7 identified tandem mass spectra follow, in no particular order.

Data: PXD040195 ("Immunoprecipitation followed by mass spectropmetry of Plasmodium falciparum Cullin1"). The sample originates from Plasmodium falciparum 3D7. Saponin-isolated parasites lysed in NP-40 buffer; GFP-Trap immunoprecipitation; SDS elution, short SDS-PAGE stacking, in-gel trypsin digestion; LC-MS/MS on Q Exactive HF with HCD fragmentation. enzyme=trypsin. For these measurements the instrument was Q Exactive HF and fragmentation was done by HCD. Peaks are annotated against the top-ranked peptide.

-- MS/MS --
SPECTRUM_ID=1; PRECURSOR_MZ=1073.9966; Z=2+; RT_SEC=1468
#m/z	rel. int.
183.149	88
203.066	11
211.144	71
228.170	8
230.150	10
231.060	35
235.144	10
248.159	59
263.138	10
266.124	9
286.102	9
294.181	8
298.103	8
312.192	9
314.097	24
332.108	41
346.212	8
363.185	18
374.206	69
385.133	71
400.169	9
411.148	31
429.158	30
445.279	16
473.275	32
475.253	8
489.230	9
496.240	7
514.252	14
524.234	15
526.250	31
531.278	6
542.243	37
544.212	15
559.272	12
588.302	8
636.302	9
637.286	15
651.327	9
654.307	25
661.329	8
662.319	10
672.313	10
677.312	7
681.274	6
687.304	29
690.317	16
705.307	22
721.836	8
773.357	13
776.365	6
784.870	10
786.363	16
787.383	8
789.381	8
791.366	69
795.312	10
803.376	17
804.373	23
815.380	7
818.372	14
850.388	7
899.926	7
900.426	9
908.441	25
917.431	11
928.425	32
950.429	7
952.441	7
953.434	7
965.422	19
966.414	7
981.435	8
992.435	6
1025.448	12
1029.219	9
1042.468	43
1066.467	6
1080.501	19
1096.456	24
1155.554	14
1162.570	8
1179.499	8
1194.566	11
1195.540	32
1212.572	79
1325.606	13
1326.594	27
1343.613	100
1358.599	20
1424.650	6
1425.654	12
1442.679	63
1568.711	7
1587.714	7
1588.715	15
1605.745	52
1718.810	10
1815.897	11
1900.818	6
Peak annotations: 183.149 is internal-PI-CO, 203.066 is a2, 211.144 is internal-PI, 230.150 is y2-H2O, 231.060 is b2, 235.144 is internal-YV-CO, 248.159 is y2, 263.138 is internal-YV, 266.124 is internal-HQ, 294.181 is internal-TPI-H2O, 312.192 is internal-TPI, 314.097 is b3-H2O, 332.108 is b3, 363.185 is y3, 374.206 is internal-PIY, 411.148 is b4-H2O, 429.158 is b4, 473.275 is internal-PIYV, 475.253 is internal-TPIY, 514.252 is a5, 524.234 is b5-H2O, 526.250 is y4, 542.243 is b5, 544.212 is internal-HQYD, 636.302 is y5-H2O, 637.286 is y5-NH3, 654.307 is y5, 672.313 is y11++, 677.312 is a6, 687.304 is b6-H2O, 705.307 is b6, 721.836 is y12++, 773.357 is y6-H2O, 786.363 is b7-H2O, 791.366 is y6, 803.376 is y13++, 804.373 is b7, 899.926 is y15-NH3++, 900.426 is y15-NH3++ isotope, 908.441 is y15++, 928.425 is y7, 992.435 is b9, 1025.448 is y8-NH3, 1042.468 is y8, 1155.554 is y9, 1194.566 is y10-H2O, 1195.540 is y10-NH3, 1212.572 is y10, 1325.606 is y11-H2O, 1326.594 is y11-NH3, 1343.613 is y11, 1425.654 is y12-NH3, 1442.679 is y12, 1588.715 is y13-NH3, 1605.745 is y13, 1718.810 is y14, 1815.897 is y15
Call: DDTPIYVMGINHHQYDTK [0.99]
Molecular formula: C94H139N25O31S; Mass error: -0.1 ppm; Bond coverage: 15 of 17; Measured neutral mass: 2145.979 Da

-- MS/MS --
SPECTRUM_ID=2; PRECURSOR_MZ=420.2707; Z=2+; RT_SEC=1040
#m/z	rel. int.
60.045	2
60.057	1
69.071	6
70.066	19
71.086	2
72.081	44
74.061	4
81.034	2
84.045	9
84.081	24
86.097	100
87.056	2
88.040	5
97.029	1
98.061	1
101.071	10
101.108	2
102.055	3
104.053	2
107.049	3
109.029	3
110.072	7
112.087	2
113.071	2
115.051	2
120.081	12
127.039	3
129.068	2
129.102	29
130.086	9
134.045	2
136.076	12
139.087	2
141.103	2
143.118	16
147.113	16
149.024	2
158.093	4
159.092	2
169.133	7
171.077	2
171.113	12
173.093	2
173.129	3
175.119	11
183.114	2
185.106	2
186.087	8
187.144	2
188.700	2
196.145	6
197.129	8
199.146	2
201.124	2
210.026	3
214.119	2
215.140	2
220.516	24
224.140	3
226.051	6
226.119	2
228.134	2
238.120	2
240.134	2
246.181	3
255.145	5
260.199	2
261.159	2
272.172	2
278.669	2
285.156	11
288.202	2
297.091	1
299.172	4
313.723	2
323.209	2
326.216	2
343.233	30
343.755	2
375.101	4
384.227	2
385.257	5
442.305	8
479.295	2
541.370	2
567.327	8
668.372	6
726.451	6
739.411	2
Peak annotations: 70.066 is P immonium, 72.081 is V immonium, 84.045 is Q-NH3 immonium, 84.081 is K-NH3 immonium, 86.097 is L/I immonium, 101.071 is Q immonium, 101.108 is K immonium, 129.102 is y1-H2O, 130.086 is y1-NH3, 143.118 is a2, 147.113 is y1, 158.093 is internal-GQ-CO, 169.133 is internal-VP-CO, 171.113 is b2, 186.087 is internal-GQ, 197.129 is internal-VP, 199.146 is internal-VV, 228.134 is internal-QV, 246.181 is y2, 285.156 is internal-GQV, 299.172 is b3, 343.233 is y3, 384.227 is internal-GQVV, 442.305 is y4, 479.295 is b5-H2O, 541.370 is y5, 726.451 is y7
Call: IGQVVPVK [0.99]
Molecular formula: C39H70N10O10; Mass error: -0.9 ppm; Bond coverage: 7 of 7; Measured neutral mass: 838.527 Da

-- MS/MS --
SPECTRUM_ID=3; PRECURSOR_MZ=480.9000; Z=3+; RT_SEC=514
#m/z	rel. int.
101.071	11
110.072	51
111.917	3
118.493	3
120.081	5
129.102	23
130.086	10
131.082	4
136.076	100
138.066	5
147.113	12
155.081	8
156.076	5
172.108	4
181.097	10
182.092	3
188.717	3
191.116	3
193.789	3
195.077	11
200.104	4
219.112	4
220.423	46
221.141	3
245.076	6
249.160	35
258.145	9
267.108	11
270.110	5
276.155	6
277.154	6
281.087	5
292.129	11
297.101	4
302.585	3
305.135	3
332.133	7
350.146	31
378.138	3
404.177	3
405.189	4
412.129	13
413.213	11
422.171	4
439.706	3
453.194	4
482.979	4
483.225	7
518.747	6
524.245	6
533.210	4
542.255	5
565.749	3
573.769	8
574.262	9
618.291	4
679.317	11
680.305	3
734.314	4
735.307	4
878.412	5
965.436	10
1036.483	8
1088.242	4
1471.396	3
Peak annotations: 101.071 is Q immonium, 110.072 is H immonium, 129.102 is y1-H2O, 130.086 is y1-NH3, 136.076 is Y immonium, 147.113 is y1, 172.108 is internal-QA-CO, 200.104 is internal-QA, 249.160 is a2, 258.145 is y2-H2O, 267.108 is internal-HE, 276.155 is y2, 277.154 is b2, 292.129 is internal-YQ, 413.213 is y3, 439.706 is y7++, 483.225 is y8++, 518.747 is y9++, 524.245 is y4-H2O, 533.210 is internal-HEHE, 542.255 is y4, 573.769 is y10-H2O++, 574.262 is b10-H2O++, 679.317 is y5, 878.412 is y7, 965.436 is y8, 1036.483 is y9
Call: LYQASAQHEHEK [0.99]
Molecular formula: C62H93N19O21; Mass error: -0.8 ppm; Bond coverage: 9 of 11; Measured neutral mass: 1439.678 Da

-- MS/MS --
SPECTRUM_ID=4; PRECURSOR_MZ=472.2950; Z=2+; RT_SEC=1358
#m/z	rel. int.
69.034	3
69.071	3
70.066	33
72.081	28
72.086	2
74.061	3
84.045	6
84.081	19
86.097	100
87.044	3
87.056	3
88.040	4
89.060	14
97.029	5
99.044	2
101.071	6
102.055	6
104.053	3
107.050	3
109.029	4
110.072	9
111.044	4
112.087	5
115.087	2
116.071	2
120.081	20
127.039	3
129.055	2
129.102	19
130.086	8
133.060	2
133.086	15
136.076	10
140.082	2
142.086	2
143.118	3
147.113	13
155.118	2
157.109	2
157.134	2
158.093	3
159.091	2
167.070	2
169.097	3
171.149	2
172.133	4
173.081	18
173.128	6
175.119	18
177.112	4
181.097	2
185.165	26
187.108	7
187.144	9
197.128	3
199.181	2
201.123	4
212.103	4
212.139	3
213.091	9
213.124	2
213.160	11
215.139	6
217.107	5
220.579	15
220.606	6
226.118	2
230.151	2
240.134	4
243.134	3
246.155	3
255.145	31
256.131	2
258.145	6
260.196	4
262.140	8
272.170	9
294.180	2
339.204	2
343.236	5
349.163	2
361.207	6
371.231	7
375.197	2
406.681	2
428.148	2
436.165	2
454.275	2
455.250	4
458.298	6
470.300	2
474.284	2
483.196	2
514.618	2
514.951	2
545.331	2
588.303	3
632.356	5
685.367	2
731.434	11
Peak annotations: 72.081 is V immonium, 84.081 is K-NH3 immonium, 86.097 is L/I immonium, 88.040 is D immonium, 129.102 is y1-H2O, 130.086 is y1-NH3, 147.113 is y1, 185.165 is a2, 213.160 is b2, 240.134 is internal-VSA-H2O, 258.145 is internal-VSA, 262.140 is y2, 361.207 is y3, 371.231 is internal-VSAI, 470.300 is b5, 474.284 is y4, 545.331 is y5, 632.356 is y6, 731.434 is y7
Call: IVVSAIVDK [0.99]
Molecular formula: C43H78N10O13; Mass error: +0.5 ppm; Bond coverage: 7 of 8; Measured neutral mass: 942.575 Da

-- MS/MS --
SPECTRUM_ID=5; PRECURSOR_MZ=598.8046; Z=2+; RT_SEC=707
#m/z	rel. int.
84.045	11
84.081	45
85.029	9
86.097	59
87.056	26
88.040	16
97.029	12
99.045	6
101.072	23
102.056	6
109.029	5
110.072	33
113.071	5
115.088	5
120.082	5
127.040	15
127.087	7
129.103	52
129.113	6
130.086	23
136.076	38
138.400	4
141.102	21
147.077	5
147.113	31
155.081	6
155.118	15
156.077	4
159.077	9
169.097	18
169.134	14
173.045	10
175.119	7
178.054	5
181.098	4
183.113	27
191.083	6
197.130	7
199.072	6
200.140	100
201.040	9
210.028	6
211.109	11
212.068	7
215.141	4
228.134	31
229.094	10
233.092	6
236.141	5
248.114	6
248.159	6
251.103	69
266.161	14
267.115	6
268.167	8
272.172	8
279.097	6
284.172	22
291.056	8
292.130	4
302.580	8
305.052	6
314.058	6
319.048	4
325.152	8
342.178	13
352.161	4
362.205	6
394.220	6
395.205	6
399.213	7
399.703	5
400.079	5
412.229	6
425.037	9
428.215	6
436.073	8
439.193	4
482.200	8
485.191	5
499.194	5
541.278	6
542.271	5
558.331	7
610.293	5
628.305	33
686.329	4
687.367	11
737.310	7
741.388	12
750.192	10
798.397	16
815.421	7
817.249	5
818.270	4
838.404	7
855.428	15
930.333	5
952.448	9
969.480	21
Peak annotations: 84.045 is E-H2O immonium, 84.081 is K-NH3 immonium, 86.097 is L/I immonium, 87.056 is a1, 101.072 is Q immonium, 102.056 is E immonium, 110.072 is H immonium, 129.103 is y1-H2O, 130.086 is y1-NH3, 147.113 is y1, 200.140 is a2, 211.109 is b2-NH3, 228.134 is b2, 266.161 is y2-H2O, 284.172 is y2, 325.152 is b3-NH3, 342.178 is b3, 394.220 is y3-H2O, 395.205 is y3-NH3, 412.229 is y3, 428.215 is y7++, 439.193 is b4-NH3, 482.200 is internal-SEQH, 541.278 is y4, 610.293 is y5-H2O, 628.305 is y5, 741.388 is y6, 838.404 is y7-NH3, 855.428 is y7, 952.448 is y8-NH3, 969.480 is y8
Call: NLNNLSEQHK [0.99]
Molecular formula: C49H81N17O18; Mass error: +0.1 ppm; Bond coverage: 8 of 9; Measured neutral mass: 1195.595 Da

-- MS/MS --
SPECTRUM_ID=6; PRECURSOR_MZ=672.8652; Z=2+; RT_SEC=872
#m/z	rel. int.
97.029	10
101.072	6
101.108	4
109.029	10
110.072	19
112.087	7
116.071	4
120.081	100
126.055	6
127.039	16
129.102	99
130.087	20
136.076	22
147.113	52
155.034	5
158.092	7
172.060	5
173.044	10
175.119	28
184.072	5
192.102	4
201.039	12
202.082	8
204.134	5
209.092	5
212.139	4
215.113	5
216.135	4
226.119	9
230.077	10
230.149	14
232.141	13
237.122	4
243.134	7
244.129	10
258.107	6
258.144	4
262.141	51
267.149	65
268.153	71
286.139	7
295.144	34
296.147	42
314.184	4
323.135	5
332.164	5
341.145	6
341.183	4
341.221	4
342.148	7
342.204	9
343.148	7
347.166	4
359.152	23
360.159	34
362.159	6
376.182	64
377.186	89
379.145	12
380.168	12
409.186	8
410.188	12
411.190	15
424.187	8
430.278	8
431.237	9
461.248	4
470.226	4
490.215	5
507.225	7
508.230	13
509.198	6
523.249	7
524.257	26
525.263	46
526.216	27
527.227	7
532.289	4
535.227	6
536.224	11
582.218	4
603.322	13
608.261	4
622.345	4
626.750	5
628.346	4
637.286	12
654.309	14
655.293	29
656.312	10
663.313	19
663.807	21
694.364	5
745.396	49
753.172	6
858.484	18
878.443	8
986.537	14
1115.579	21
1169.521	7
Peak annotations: 101.072 is Q immonium, 101.108 is K immonium, 112.087 is R-NH3 immonium, 158.092 is y1-NH3, 175.119 is y1, 212.139 is b2-H2O, 215.113 is y2-NH3, 230.149 is b2, 232.141 is y2, 341.183 is b3-H2O, 461.248 is y5, 470.226 is b4-NH3, 532.289 is y6, 603.322 is y7, 622.345 is y13++, 745.396 is y9, 858.484 is y10, 986.537 is y11, 1115.579 is y12
Call: TKEQIAAAAAASGR [0.90]
Molecular formula: C55H97N19O20; Mass error: +0.1 ppm; Bond coverage: 10 of 13; Measured neutral mass: 1343.716 Da

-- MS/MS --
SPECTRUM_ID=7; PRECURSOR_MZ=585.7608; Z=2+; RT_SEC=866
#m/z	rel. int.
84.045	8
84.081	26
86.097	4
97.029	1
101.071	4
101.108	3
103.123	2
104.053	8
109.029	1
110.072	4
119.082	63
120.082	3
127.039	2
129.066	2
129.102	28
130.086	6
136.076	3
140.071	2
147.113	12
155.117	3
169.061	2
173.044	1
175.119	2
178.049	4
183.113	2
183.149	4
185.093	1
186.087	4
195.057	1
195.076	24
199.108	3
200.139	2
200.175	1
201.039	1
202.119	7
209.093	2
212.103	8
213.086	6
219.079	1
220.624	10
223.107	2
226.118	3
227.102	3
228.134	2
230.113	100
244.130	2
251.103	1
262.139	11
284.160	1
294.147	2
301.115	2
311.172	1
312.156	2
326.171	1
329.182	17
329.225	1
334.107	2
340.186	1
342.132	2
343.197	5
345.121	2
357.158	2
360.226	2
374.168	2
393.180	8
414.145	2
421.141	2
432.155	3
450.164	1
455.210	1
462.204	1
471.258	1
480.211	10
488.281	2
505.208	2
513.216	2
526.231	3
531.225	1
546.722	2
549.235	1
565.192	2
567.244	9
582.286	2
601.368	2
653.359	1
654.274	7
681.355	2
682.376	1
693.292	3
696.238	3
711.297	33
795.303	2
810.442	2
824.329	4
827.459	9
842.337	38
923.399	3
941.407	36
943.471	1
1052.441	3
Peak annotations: 84.045 is Q-NH3 immonium, 84.081 is K-NH3 immonium, 101.071 is Q immonium, 101.108 is K immonium, 104.053 is M immonium, 129.102 is y1-H2O, 130.086 is y1-NH3, 147.113 is y1, 200.139 is internal-QV-CO, 202.119 is a2, 212.103 is b2-H2O, 213.086 is b2-NH3, 219.079 is internal-SM, 228.134 is internal-QV, 230.113 is b2, 244.130 is y2-H2O, 262.139 is y2, 311.172 is b3-H2O, 312.156 is b3-NH3, 329.182 is b3, 334.107 is internal-SMD, 393.180 is y3, 421.141 is internal-SSMD, 462.204 is y4-H2O, 480.211 is y4, 526.231 is y10-H2O++, 549.235 is y5-H2O, 567.244 is y5, 654.274 is y6, 693.292 is y7-H2O, 711.297 is y7, 824.329 is y8-H2O, 842.337 is y8, 923.399 is y9-H2O, 941.407 is y9, 1052.441 is y10-NH3
Call: TQVMGSSSMDK [0.99]
Molecular formula: C45H79N13O19S2; Mass error: +1.2 ppm; Bond coverage: 9 of 10; Measured neutral mass: 1169.507 Da